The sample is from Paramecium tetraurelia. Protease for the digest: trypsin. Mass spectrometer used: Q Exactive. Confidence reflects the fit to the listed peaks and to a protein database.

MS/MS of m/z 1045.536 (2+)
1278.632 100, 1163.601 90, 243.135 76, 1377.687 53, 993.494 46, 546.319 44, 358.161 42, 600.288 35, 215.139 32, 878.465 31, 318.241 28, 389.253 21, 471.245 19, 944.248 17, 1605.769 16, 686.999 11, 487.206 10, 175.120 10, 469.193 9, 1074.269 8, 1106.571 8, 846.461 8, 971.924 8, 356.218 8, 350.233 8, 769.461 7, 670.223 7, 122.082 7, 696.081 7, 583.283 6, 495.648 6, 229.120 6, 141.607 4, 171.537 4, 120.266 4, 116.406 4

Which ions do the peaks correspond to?
y11 = 1278.632, y10 = 1163.601, b2 = 243.135, y12 = 1377.687, y8 = 993.494, internal IED = 358.161, b5 = 600.288, a2 = 215.139, y7 = 878.465, y3 = 389.253, internal IEDL = 471.245, internal EIED = 487.206, y1 = 175.120, y9 = 1106.571, b3 = 356.218, internal DL = 229.120

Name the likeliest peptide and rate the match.
IEIEDLVDGLDFNEVLTR
How sure: very strong, 98%
Lower-ranked matches: nothing close

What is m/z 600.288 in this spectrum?
m/z 600.288 corresponds to b5, i.e. the first 5 residues (IEIED), charge 1+.

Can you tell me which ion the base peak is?
m/z 1278.632 represents y11, namely the last 11 residues (DGLDFNEVLTR), charge 1+.

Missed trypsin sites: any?
No, none.

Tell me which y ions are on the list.
y1, y3, y7, y8, y9, y10, y11 and y12.